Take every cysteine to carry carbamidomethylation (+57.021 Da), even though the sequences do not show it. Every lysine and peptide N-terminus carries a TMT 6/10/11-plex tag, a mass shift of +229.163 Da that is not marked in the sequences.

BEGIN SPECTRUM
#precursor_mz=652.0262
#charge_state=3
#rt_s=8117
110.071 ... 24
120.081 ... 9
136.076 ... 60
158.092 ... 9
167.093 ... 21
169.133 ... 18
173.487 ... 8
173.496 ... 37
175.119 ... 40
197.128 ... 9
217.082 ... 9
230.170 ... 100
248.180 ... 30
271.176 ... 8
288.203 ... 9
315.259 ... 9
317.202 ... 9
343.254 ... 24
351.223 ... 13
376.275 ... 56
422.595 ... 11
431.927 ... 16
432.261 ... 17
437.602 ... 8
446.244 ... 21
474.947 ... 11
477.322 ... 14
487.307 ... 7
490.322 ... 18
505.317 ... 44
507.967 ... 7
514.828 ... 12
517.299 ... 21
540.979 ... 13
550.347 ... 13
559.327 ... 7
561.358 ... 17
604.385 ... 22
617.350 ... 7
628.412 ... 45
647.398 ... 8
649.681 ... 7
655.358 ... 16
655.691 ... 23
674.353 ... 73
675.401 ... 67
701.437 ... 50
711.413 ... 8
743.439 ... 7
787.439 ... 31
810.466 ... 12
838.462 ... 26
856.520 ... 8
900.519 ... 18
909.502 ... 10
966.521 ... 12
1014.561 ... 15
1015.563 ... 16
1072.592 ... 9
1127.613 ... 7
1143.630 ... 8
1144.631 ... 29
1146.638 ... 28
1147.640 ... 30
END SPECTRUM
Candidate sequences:
1) LFANYAGADTPVEK (0.99)
Modifications: only the fixed ones
Monoisotopic mass: 1953.0613 Da
Error: -2.3 ppm
Matched intensity: 41%
Cleavage: one end was not made by the enzyme
Residues whose order the peaks leave open: A8-T10
Fragment ions: intact tag (230.170), b4 (675.401), Imm-Y (136.076), y1 (376.275), y4 (701.437), y2 (505.317), b5 (838.462), b1 (343.254), y3 (604.385), b2 (490.322), b3 (561.358), y4++ (351.223), a5 (810.466), b7 (966.521), b6 (909.502), Imm-F (120.081), a1 (315.259), y2-H2O (487.307)

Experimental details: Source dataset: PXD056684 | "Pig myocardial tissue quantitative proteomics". Species of origin: Sus scrofa domesticus. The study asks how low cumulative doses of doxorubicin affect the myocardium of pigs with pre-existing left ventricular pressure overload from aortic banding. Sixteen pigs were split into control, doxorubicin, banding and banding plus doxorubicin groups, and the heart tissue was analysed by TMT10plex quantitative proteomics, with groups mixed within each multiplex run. Recorded for this sample: strain: Large White; material: myocardial tissue. enzyme=trypsin. Run on Orbitrap Fusion, fragmented with HCD.